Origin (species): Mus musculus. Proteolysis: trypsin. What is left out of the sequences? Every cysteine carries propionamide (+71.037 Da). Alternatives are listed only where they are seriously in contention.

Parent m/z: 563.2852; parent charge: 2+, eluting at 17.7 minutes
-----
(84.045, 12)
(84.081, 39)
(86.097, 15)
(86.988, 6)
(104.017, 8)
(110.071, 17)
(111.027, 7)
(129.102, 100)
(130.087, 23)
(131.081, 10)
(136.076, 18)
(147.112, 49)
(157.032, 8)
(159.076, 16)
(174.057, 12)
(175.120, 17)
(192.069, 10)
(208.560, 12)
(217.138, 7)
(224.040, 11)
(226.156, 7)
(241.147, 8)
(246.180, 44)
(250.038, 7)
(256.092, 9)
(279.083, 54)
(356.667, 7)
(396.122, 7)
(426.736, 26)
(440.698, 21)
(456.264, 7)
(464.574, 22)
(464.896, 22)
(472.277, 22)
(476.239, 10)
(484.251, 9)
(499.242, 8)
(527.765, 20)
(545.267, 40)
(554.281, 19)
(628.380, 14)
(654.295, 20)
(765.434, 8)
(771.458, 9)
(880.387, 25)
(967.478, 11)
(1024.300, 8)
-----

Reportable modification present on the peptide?
No, nothing to report.

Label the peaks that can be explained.
84.045 immonium E-18, 84.081 immonium K-17, 110.071 immonium H, 129.102 y1-18, 130.087 y1-17, 131.081 a2, 147.112 y1, 159.076 b2, 246.180 y2, 256.092 b3-18, 426.736 y7^2+, 440.698 b8^2+, 472.277 y4, 484.251 y8^2+, 527.765 y9^2+, 554.281 prec-18^2+, 628.380 y5, 654.295 b6, 765.434 y6, 880.387 b8

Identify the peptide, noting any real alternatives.
ASDSHRPEVK [almost certain]

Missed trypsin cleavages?
None.

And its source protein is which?
Bcl-2-associated transcription factor 1 (Bclaf1, Q8K019), residues 537 to 546.

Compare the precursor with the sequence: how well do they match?
Compared with the calculated m/z (563.2860), the error amounts to -1.4 ppm.